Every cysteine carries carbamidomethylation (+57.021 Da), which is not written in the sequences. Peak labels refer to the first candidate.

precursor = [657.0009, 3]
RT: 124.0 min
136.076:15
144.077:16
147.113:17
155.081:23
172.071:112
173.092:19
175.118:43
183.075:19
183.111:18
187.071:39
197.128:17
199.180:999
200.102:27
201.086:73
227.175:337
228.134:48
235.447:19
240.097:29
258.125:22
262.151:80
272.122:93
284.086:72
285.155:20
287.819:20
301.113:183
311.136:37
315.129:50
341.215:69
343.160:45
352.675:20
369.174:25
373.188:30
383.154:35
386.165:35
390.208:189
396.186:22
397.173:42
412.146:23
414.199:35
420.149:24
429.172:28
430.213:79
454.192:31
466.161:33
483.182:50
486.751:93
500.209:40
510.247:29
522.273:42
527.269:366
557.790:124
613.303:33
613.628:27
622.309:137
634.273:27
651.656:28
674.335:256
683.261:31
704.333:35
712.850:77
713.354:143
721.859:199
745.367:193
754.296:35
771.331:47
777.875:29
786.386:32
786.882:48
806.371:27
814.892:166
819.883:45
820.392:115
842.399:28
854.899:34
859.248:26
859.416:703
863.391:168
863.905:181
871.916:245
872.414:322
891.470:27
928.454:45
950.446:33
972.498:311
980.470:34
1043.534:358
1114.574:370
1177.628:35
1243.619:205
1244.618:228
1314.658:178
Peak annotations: 144.077 -> internal NG-CO | 172.071 -> internal NG | 173.092 -> internal AE-CO | 175.118 -> y1 | 183.075 -> internal AE-H2O | 187.071 -> internal GE | 199.180 -> a2 | 200.102 -> internal QA | 201.086 -> internal AE | 227.175 -> b2 | 228.134 -> internal LN | 262.151 -> y2 | 272.122 -> internal AEA | 285.155 -> internal LNG | 301.113 -> internal NGE | 315.129 -> internal GEQ | 341.215 -> b3 | 343.160 -> internal AEAA | 373.188 -> y6²⁺ | 386.165 -> internal GEQA | 390.208 -> y3 | 414.199 -> internal LNGE | 429.172 -> internal NGEQ | 430.213 -> y7²⁺ | 486.751 -> y8²⁺ | 510.247 -> b5-NH3 | 522.273 -> y9²⁺ | 527.269 -> y4 | 557.790 -> y10²⁺ | 613.303 -> y11-H2O²⁺ | 622.309 -> y11²⁺ | 674.335 -> y5 | 712.850 -> y13-H2O²⁺ | 713.354 -> y13-NH3²⁺ | 721.859 -> y13²⁺ | 745.367 -> y6 | 777.875 -> y14-NH3²⁺ | 786.386 -> y14²⁺ | 786.882 -> y14²⁺+i | 806.371 -> y15-NH3²⁺ | 814.892 -> y15²⁺ | 842.399 -> y7-NH3 | 859.416 -> y7 | 863.391 -> y16-NH3²⁺ | 871.916 -> y16²⁺ | 872.414 -> y16²⁺+i | 928.454 -> y17²⁺ | 972.498 -> y8 | 980.470 -> b10-NH3 | 1043.534 -> y9 | 1114.574 -> y10 | 1243.619 -> y11 | 1244.618 -> y11+i | 1314.658 -> y12
Rank 1: LLNGEQAEAAINAFHQSR
Match probability: 99%
Runners-up: none in contention
Formula: C84H133N27O28
Precursor mass error: -0.2 ppm
Matched intensity: 85%
Cleavages seen: 17 of 17
Taxon: Homo sapiens
Measured neutral mass: 1967.981 Da
Residues whose order the peaks leave open: none

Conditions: Sample origin: Homo sapiens. Precursors were fragmented using HCD.